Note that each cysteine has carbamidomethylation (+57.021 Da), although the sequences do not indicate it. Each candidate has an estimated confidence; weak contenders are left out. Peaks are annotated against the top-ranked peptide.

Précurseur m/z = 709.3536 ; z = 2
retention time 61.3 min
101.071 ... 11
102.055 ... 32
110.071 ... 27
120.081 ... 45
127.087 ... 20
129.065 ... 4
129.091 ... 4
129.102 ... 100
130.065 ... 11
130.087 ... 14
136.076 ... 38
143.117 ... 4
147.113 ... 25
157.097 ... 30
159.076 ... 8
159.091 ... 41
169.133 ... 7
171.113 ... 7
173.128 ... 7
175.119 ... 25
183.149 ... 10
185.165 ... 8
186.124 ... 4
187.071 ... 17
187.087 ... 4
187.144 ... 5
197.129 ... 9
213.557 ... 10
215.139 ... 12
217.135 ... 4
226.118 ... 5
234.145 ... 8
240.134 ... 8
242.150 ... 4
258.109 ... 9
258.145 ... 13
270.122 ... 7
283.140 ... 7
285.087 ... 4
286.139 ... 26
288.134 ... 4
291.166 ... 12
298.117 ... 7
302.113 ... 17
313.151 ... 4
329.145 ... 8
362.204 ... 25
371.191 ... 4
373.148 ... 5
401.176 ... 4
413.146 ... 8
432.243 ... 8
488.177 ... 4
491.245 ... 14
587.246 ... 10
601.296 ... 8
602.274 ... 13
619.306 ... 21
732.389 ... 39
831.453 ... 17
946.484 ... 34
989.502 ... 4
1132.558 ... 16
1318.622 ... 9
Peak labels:
| m/z | ion |
|---|---|
| 101.07 | imm(Q) |
| 102.06 | imm(E) |
| 129.07 | int AG |
| 129.10 | a2 |
| 130.09 | y1-NH3 |
| 147.11 | y1 |
| 157.10 | b2 |
| 159.08 | int GE-CO |
| 159.09 | imm(W) |
| 187.07 | int GE |
| 234.15 | y2 |
| 242.15 | int IQ |
| 258.11 | int QE |
| 258.15 | a3 |
| 286.14 | b3 |
| 291.17 | y3 |
| 302.11 | int WD |
| 329.15 | int QEA |
| 362.20 | y4 |
| 371.19 | int IQE |
| 373.15 | int GEW |
| 488.18 | int GEWD |
| 491.25 | y5 |
| 587.25 | b5 |
| 601.30 | y6-H2O |
| 602.27 | y6-NH3 |
| 619.31 | y6 |
| 732.39 | y7 |
| 831.45 | y8 |
| 946.48 | y9 |
| 1132.56 | y10 |
| 1318.62 | y12 |
Match: VGEWDVIQEAGSK
Reliability: very strong
Mods: none; Calculated monoisotopic mass: 1416.6885 Da; Mass error: +2.9 ppm; Intensity explained: 64%; Bond coverage: 12 of 12; Source protein: ubiquitinyl hydrolase 1 (DPMN_125927, A0A9D4GZ72); Observed mass: 1416.693 Da

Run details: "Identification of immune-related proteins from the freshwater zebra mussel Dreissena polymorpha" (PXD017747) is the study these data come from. The sample material stems from Dreissena polymorpha. Proteolytic enzyme: trypsin. Recorded on Q Exactive HF.